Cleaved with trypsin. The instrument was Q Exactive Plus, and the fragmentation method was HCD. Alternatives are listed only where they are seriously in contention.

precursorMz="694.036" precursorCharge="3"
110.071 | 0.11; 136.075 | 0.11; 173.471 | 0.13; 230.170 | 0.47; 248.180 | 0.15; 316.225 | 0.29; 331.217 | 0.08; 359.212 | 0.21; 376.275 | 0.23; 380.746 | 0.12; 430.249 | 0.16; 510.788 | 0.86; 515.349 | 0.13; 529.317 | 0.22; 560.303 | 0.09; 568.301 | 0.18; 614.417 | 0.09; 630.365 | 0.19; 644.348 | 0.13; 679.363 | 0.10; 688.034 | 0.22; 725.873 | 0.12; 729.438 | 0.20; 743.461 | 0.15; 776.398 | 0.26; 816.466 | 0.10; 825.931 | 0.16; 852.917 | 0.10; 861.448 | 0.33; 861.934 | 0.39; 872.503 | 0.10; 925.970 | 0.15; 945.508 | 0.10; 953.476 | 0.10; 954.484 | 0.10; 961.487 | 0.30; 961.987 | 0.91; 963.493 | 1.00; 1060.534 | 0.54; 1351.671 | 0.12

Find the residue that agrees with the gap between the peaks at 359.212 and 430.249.
The gap amounts to 71.037; the matching residue is alanine (A) at residue mass 71.037.

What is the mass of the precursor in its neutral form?
2079.086 Da, the result of (m/z minus 1.00728) times 3.

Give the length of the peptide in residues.
Residues: 14.

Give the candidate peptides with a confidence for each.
{"(tmt)-EAVTVSEDMEEVRK(tmt)": "99%"}

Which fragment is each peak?
230.17 (cleaved tag), 316.23 (y3++), 331.22 (a1), 359.21 (b1), 376.28 (y1), 380.75 (y4++), 430.25 (b2), 510.79 (y6++), 515.35 (y2-NH3), 529.32 (b3), 568.30 (y7++), 614.42 (y3-NH3), 630.37 (b4), 688.03 (parent-H2O+++), 725.87 (y10++), 729.44 (b5), 743.46 (y4-NH3), 776.40 (y11++), 816.47 (b6), 825.93 (y12++), 852.92 (b13++), 861.45 (y13++), 872.50 (y5-NH3), 945.51 (b7), 1060.53 (b8), 1351.67 (y9)

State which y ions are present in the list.
y1, y3, y4, y6, y7, y9, y10, y11, y12 and y13.